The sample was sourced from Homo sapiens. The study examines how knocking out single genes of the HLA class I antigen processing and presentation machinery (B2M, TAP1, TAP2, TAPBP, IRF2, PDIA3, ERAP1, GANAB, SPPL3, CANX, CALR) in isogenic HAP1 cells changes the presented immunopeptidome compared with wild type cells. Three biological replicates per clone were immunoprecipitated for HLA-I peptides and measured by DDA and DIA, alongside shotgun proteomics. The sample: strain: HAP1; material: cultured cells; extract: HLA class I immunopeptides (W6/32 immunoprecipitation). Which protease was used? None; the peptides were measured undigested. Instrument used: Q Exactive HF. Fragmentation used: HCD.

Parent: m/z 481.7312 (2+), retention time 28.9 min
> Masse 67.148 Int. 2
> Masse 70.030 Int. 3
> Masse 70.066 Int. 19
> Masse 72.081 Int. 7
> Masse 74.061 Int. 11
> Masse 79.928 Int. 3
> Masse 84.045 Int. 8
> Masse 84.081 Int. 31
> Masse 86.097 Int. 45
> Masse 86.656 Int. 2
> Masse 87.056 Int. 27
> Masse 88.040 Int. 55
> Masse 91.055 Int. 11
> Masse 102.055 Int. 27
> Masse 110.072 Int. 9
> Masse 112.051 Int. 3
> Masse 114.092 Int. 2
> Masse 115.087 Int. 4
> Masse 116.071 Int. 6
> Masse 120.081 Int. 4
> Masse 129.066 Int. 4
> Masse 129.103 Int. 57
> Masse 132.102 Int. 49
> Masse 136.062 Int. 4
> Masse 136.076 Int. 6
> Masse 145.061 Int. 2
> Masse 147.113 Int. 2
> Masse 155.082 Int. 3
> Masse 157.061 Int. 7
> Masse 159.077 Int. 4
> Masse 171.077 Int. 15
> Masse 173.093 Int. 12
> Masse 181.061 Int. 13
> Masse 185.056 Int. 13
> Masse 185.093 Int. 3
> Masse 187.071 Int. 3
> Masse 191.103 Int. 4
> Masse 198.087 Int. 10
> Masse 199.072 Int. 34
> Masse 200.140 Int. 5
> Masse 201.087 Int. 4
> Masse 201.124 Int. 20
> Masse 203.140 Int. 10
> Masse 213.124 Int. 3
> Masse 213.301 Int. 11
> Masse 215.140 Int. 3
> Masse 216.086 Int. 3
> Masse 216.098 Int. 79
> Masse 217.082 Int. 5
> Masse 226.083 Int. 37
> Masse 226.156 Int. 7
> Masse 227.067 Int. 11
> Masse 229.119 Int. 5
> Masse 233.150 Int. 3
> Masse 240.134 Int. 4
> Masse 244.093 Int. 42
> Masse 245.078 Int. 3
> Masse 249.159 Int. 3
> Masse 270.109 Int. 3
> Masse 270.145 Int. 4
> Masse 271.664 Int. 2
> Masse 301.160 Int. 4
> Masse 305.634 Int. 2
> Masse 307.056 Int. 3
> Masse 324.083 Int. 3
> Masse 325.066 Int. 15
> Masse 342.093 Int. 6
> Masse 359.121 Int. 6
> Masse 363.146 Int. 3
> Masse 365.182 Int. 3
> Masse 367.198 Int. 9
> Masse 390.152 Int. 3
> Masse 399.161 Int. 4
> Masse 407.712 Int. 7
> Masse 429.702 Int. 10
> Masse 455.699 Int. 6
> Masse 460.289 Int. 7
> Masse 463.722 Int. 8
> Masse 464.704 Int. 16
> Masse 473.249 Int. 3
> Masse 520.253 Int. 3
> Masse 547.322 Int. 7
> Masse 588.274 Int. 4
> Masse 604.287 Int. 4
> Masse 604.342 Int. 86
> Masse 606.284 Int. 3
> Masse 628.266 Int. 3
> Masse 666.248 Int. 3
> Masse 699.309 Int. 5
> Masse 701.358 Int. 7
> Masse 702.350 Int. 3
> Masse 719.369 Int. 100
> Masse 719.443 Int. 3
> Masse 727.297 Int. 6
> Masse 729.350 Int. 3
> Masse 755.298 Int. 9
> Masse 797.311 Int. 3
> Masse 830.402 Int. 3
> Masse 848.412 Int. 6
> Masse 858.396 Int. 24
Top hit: NEDGSRTAL [99%]
Modified residues: none | Chemical formula: C37H63N13O17 | Mass error: +1.4 ppm | Matched intensity: 56% | Bonds covered: 7 of 8 | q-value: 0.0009 | Neutral mass: 961.448 Da
Peaks accounted for: y7 719.369 | y6 604.342 | a2 216.098 | Imm-D 88.040 | y1 132.102 | Imm-L/I 86.097 | b2 244.093 | b2-H2O 226.083 | Imm-E 102.055 | a1 87.056 | TA internal 173.093 | Imm-T 74.061 | b2-NH3 227.067 | y2 203.140 | Imm-E-H2O 84.045 | y5 547.322 | y7-H2O 701.358 | y4 460.289 | b3 359.121 | y8 848.412 | b3-NH3 342.093 | ED-CO internal 217.082 | GSR internal 301.160 | ED internal 245.078 | y8-H2O 830.402 | TA-H2O internal 155.082 | y7-NH3 702.350 | GS internal 145.061 | y1-H2O 114.092